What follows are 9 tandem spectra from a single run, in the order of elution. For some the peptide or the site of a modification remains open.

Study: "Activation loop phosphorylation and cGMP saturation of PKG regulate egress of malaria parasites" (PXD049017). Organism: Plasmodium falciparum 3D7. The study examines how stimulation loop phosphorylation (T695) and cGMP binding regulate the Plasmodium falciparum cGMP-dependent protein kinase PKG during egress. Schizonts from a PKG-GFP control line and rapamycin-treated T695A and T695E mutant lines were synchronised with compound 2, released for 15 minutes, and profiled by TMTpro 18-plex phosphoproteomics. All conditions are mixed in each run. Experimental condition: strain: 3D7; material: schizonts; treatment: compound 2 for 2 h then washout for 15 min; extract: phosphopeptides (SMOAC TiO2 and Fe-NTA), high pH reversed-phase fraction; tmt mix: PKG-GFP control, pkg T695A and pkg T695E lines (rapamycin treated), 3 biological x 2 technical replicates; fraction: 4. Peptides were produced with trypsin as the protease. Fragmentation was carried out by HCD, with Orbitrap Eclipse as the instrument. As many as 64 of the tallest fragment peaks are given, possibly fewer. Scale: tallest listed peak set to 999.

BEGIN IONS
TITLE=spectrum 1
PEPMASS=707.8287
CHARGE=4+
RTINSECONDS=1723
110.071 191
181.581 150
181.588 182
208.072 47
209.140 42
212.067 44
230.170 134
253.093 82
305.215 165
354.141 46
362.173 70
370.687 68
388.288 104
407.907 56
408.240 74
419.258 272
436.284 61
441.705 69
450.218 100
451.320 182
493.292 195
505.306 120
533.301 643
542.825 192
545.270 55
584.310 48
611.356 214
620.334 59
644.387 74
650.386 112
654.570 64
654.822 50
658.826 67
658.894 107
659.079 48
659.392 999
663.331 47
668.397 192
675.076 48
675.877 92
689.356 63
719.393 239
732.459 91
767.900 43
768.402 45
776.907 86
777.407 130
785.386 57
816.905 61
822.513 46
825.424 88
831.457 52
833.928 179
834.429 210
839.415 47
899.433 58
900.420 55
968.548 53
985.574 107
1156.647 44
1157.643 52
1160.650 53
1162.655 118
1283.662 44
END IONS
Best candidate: [+304.2071]-NNSS[+79.9663]NNM[+15.9949]NDSEHVYTNRK[+304.2071]
Estimated confidence: 95%
Matched peaks: 533.301 b_2, 419.258 b_1, 719.393 y_9 2+, 611.356 y_7 2+, 834.429 y_11 2+ 13C, 493.292 y_5 2+, 542.825 y_6 2+, 110.071 H immonium, 451.320 y_1, 833.928 y_11 2+, 305.215 cleaved tag, 777.407 y_10 2+ 13C, 505.306 a_2, 985.574 y_5, 675.877 y_8 2+, 776.907 y_10 2+, 408.240 y_7 3+ 13C, 689.356 b_4-H3PO4, 620.334 b_3, 407.907 y_7 3+, 968.548 y_5-NH3, 354.141 int SEH, 822.513 y_4, 768.402 y_10-H2O 2+ 13C, 767.900 y_10-H2O 2+

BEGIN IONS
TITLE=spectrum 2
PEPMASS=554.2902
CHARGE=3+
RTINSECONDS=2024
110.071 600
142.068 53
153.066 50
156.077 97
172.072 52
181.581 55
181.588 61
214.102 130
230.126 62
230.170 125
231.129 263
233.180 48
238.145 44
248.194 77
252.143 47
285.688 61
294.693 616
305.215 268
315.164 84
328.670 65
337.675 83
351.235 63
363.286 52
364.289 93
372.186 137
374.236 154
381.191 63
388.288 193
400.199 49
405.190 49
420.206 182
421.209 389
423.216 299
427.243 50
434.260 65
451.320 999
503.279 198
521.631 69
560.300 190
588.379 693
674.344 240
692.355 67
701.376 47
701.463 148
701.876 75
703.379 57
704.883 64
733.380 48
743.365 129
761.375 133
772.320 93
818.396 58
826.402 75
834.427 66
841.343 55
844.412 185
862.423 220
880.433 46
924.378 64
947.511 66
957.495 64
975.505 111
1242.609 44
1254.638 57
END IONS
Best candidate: [+304.2071]-S[+79.9663]EGNSTLHK[+304.2071]
Estimated confidence: 99%
Matched peaks: 451.320 y_1, 588.379 y_2, 294.693 y_2 2+, 110.071 H immonium, 305.215 cleaved tag, 674.344 b_4-H3PO4, 862.423 b_6-H3PO4, 503.279 b_2-H3PO4, 560.300 b_3-H3PO4, 701.463 y_3, 761.375 b_5-H3PO4, 975.505 b_7-H3PO4, 772.320 b_4, 521.631 prec-H3PO4 3+, 351.235 y_3 2+, 841.343 b_5-H2O, 172.072 int GN

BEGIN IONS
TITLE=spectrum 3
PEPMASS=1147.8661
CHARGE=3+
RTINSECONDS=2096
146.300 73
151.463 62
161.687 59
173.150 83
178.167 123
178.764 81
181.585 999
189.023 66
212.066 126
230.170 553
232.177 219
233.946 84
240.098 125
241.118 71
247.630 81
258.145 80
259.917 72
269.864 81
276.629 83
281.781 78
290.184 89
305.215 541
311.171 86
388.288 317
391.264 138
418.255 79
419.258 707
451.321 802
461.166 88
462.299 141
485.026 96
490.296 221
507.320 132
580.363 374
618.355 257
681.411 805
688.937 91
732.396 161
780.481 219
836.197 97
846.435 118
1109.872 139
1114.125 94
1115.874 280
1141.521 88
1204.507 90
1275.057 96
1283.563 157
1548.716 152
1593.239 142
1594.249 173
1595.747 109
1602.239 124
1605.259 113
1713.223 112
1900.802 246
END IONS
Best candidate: [+304.2071]-NAQNNT[+79.9663]TNNRVC[+57.0215]SSNC[+57.0215]GEQQVTEK[+304.2071]
Estimated confidence: 35%
Close rivals: [+304.2071]-NAQNNTT[+79.9663]NNRVC[+57.0215]SSNC[+57.0215]GEQQVTEK[+304.2071], 20%; [+304.2071]-NAQNNTTNNRVC[+57.0215]SS[+79.9663]NC[+57.0215]GEQQVTEK[+304.2071], 15%; [+304.2071]-NAQNNTTNNRVC[+57.0215]S[+79.9663]SNC[+57.0215]GEQQVTEK[+304.2071], 15%
Matched peaks, taking the likeliest candidate: 681.411 y_3, 451.321 y_1, 419.258 b_1, 305.215 cleaved tag, 580.363 y_2, 618.355 b_3, 490.296 b_2, 780.481 y_4, 732.396 b_4, 462.299 a_2, 391.264 a_1, 846.435 b_5

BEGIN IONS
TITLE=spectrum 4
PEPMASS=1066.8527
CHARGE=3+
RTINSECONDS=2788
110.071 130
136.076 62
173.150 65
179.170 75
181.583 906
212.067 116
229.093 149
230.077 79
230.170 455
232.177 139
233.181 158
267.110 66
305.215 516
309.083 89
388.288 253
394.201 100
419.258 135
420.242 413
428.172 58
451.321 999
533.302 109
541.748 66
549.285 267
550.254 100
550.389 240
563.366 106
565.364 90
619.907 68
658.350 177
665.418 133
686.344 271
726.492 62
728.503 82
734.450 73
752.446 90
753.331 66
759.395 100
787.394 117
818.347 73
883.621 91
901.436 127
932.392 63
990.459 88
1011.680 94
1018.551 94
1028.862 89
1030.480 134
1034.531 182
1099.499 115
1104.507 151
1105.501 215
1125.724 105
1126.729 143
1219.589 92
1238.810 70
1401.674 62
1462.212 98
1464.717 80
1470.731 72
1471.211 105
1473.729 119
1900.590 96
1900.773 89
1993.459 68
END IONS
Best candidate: [+304.2071]-DEHTNES[+79.9663]YNEENNINQK[+304.2071]K[+304.2071]
Estimated confidence: 99%
Matched peaks: 451.321 y_1, 305.215 cleaved tag, 420.242 b_1, 686.344 b_3, 549.285 b_2, 658.350 a_3, 1126.729 y_4 13C, 1030.480 b_6, 110.071 H immonium, 901.436 b_5, 787.394 b_4, 1099.499 b_7-H3PO4, 563.366 y_4 2+, 1125.724 y_4, 550.254 b_7-H3PO4 2+, 759.395 a_4, 394.201 b_4 2+, 1011.680 y_3, 883.621 y_2, 1238.810 y_5, 619.907 y_5 2+, 753.331 b_10-H3PO4 2+, 136.076 Y immonium

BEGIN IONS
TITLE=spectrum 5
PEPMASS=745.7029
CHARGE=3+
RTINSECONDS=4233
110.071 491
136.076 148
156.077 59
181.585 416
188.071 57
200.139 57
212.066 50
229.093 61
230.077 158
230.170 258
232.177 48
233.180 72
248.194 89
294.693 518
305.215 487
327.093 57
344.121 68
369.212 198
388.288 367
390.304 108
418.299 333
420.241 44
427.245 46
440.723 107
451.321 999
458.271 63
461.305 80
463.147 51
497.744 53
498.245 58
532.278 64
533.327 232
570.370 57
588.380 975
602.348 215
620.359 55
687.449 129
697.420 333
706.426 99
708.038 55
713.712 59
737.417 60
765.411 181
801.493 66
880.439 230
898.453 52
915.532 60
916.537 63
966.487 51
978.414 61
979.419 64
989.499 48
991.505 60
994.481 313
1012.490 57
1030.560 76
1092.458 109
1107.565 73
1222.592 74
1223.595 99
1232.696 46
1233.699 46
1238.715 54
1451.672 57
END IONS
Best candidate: [+304.2071]-IDS[+79.9663]YDNIDNNVHK[+304.2071]
Estimated confidence: 99%
Matched peaks: 451.321 y_1, 588.380 y_2, 294.693 y_2 2+, 110.071 H immonium, 305.215 cleaved tag, 418.299 b_1, 994.481 b_6-H3PO4, 533.327 b_2, 880.439 b_5-H3PO4, 602.348 b_3-H3PO4, 765.411 b_4-H3PO4, 230.077 int DN, 136.076 Y immonium, 687.449 y_3, 1092.458 b_6, 390.304 a_1, 1223.595 b_8-H3PO4 13C, 1030.560 y_6, 1222.592 b_8-H3PO4, 1107.565 b_7-H3PO4, 344.121 int DNN, 801.493 y_4, 979.419 b_5 13C, 458.271 y_5 2+, 916.537 y_5 13C, 229.093 int NN, 978.414 b_5, 915.532 y_5, 570.370 y_2-H2O

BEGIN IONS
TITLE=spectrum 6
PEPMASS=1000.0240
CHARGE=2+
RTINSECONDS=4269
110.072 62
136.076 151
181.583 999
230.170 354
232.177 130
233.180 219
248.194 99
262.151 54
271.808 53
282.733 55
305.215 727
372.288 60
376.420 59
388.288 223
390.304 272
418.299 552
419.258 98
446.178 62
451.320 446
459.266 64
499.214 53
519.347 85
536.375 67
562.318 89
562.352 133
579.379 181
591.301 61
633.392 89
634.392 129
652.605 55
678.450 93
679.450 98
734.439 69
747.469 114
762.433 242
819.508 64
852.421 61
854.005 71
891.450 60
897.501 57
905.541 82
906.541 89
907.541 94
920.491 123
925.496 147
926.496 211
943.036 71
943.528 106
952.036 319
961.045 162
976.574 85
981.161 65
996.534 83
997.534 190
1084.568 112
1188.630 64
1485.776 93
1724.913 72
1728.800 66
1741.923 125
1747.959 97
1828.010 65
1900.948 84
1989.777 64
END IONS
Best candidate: [+304.2071]-ITNEYASAS[+79.9663]VQK[+304.2071]
Estimated confidence: 80%
Close rivals: [+304.2071]-ITNEYAS[+79.9663]ASVQK[+304.2071], 20%
Matched peaks, taking the likeliest candidate: 305.215 cleaved tag, 418.299 b_1, 451.320 y_1, 390.304 a_1, 762.433 b_4, 579.379 y_2, 136.076 Y immonium, 925.496 b_5, 562.352 y_2-NH3, 747.469 y_4-H3PO4, 907.541 y_6-H3PO4 13C2, 678.450 y_3, 906.541 y_6-H3PO4 13C, 633.392 b_3, 976.574 y_7-H3PO4, 519.347 b_2, 996.534 b_6, 905.541 y_6-H3PO4, 734.439 a_4, 897.501 a_5

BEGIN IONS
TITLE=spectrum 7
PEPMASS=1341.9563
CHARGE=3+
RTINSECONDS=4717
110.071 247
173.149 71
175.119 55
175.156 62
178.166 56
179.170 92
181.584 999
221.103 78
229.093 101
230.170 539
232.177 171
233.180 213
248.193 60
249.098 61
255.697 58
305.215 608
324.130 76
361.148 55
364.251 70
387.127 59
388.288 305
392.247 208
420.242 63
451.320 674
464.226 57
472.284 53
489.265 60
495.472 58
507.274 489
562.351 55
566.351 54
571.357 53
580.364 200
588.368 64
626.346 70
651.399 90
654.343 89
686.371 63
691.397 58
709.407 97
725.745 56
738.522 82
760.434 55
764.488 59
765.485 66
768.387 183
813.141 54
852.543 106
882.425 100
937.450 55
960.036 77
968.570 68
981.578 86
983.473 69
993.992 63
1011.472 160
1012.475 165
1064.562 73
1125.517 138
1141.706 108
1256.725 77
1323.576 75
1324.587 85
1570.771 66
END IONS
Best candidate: [+304.2071]-SDFNNENM[+15.9949]DELNVS[+79.9663]PT[+79.9663]HTEIDK[+304.2071]EEK[+304.2071]
Estimated confidence: 45%
Close rivals: [+304.2071]-SDFNNENM[+15.9949]DELNVS[+79.9663]PTHT[+79.9663]EIDK[+304.2071]EEK[+304.2071], 35%; [+304.2071]-SDFNNENM[+15.9949]DELNVSPT[+79.9663]HT[+79.9663]EIDK[+304.2071]EEK[+304.2071], 15%
Matched peaks, taking the likeliest candidate: 451.320 y_1, 305.215 cleaved tag, 507.274 b_2, 110.071 H immonium, 392.247 b_1, 580.364 y_2, 768.387 b_4, 1012.475 b_6 13C, 1011.472 b_6, 1125.517 b_7, 1141.706 y_4, 882.425 b_5, 709.407 y_3, 654.343 b_3, 1324.587 b_9-CH4SO 13C, 1256.725 y_5, 1323.576 b_9-CH4SO, 626.346 a_3, 364.251 a_1, 983.473 a_6, 489.265 b_2-H2O, 691.397 y_3-H2O, 562.351 y_2-H2O, 571.357 y_4 2+

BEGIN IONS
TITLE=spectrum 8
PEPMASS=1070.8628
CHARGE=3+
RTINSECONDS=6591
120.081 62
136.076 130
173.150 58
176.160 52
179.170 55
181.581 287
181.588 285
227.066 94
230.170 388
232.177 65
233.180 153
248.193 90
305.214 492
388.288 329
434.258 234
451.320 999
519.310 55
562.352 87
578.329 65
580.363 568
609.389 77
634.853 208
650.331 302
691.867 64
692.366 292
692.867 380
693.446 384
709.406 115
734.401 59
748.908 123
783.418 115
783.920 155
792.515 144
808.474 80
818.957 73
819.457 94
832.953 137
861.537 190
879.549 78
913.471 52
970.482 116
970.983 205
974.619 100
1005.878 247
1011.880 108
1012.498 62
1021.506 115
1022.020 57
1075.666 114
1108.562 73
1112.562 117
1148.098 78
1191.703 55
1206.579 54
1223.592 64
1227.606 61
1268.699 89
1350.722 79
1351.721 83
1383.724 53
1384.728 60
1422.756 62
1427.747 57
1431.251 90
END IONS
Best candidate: [+304.2071]-ETDK[+304.2071]ADDIS[+79.9663]VC[+57.0215]DTIS[+79.9663]VIEK[+304.2071]
Estimated confidence: 85%
Close rivals: [+304.2071]-ETDK[+304.2071]ADDIS[+79.9663]VC[+57.0215]DT[+79.9663]ISVIEK[+304.2071], 10%
Matched peaks, taking the likeliest candidate: 451.320 y_1, 580.363 y_2, 305.214 cleaved tag, 693.446 y_3, 692.867 b_7 2+ 13C, 650.331 b_3, 692.366 b_7 2+, 434.258 b_1, 634.853 b_6 2+, 970.983 b_12-H3PO4 2+ 13C, 861.537 y_5-H3PO4, 783.920 b_9-H3PO4 2+ 13C, 792.515 y_4, 832.953 b_10-H3PO4 2+, 748.908 b_8 2+, 970.482 b_12-H3PO4 2+, 783.418 b_9-H3PO4 2+, 1075.666 y_7-H3PO4, 974.619 y_6-H3PO4, 1268.699 b_6, 562.352 y_2-H2O, 1351.721 y_9-H3PO4 13C, 1350.722 y_9-H3PO4, 1384.728 b_7 13C, 734.401 int DK[+304.2071]AD, 1383.724 b_7

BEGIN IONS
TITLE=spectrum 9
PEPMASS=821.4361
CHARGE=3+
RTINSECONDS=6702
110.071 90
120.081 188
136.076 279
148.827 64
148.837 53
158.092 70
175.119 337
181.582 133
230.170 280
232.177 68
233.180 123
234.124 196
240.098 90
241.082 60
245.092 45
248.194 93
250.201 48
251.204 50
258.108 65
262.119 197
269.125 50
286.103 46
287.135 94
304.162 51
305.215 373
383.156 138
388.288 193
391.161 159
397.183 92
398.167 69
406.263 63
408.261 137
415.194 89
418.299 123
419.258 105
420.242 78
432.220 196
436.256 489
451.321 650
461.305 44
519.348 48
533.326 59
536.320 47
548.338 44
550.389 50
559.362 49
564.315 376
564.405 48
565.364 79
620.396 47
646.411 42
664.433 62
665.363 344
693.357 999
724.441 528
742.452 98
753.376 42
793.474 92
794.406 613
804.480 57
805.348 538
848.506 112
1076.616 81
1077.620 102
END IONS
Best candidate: [+304.2071]-TITLDVEPS[+79.9663]DTIENVK[+304.2071]
Estimated confidence: 55%
Close rivals: [+304.2071]-TITLDVEPSDT[+79.9663]IENVK[+304.2071], 35%
Matched peaks, taking the likeliest candidate: 451.321 y_1, 305.215 cleaved tag, 848.506 b_5, 1077.620 b_7 13C, 793.474 y_4, 1076.616 b_7, 406.263 b_1, 664.433 y_3, 550.389 y_2, 519.348 b_2, 620.396 b_3